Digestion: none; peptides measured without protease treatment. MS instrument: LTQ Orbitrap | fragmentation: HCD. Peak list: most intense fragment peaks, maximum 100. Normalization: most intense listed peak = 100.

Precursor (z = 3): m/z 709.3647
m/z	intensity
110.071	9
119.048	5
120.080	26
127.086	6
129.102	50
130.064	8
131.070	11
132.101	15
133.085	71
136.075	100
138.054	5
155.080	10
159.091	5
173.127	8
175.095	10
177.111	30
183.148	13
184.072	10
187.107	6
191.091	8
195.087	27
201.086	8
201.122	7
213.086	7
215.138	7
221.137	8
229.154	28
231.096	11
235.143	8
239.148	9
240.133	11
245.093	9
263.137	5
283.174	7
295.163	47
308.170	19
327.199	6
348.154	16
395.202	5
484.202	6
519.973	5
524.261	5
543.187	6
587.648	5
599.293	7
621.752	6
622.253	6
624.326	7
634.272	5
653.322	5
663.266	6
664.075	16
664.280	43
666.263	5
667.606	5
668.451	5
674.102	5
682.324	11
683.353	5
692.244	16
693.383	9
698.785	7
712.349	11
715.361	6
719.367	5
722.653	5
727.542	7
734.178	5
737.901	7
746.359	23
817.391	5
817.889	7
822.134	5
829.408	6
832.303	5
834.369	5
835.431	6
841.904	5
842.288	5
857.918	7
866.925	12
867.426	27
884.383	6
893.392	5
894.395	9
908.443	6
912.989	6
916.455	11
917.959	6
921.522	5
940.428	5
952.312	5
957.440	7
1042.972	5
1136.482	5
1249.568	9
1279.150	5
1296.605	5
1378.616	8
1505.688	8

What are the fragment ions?
132.101,y1
295.163,y2
195.087,b2
308.170,b3
395.202,b4
599.293,b6
746.359,b7
893.392,b8
1136.482,b10
1249.568,b11
1505.688,b13
817.391,b14^2+
866.925,b15^2+
916.455,b16^2+
524.261,b5-H2O
857.918,b15-H2O^2+
110.071,Imm-H
120.080,Imm-F
136.075,Imm-Y
817.889,b14^2+ iso1

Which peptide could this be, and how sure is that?
GHLSFGFM[Oxidation]QDLQQKVVYL [99%]